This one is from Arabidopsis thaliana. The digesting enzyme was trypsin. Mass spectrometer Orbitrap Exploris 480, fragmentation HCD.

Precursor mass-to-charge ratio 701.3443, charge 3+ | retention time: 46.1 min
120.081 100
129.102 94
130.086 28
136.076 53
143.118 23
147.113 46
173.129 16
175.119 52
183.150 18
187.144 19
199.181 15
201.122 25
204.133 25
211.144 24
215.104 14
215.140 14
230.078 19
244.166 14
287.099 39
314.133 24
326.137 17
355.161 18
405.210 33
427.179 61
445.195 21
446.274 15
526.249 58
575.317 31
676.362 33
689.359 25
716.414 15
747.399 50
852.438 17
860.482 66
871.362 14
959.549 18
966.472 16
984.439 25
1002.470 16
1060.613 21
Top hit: EKEPFFLSGTNYNEALSR
Match probability: 90%
Molecular formula: C94H140N24O31; Theoretical neutral mass: 2101.0116 Da; Precursor mass error: -0.3 ppm; Matched intensity: 24%; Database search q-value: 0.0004; Neutral mass: 2101.011 Da; Residues whose order the peaks leave open: E1-T10, N11-Y12, A15-S17
Fragment matches:
120.081 100 imm(F)
129.102 94 ?
130.086 28 ?
136.076 53 imm(Y)
143.118 23 ?
147.113 46 ?
173.129 16 ?
175.119 52 y1
183.150 18 ?
187.144 19 ?
199.181 15 ?
201.122 25 ?
204.133 25 ?
211.144 24 ?
215.104 14 ?
215.140 14 ?
230.078 19 ?
244.166 14 ?
287.099 39 ?
314.133 24 ?
326.137 17 ?
355.161 18 ?
405.210 33 ?
427.179 61 ?
445.195 21 ?
446.274 15 y4
526.249 58 ?
575.317 31 y5
676.362 33 ?
689.359 25 y6
716.414 15 ?
747.399 50 ?
852.438 17 ?
860.482 66 ?
871.362 14 ?
959.549 18 ?
966.472 16 y8
984.439 25 ?
1002.470 16 ?
1060.613 21 ?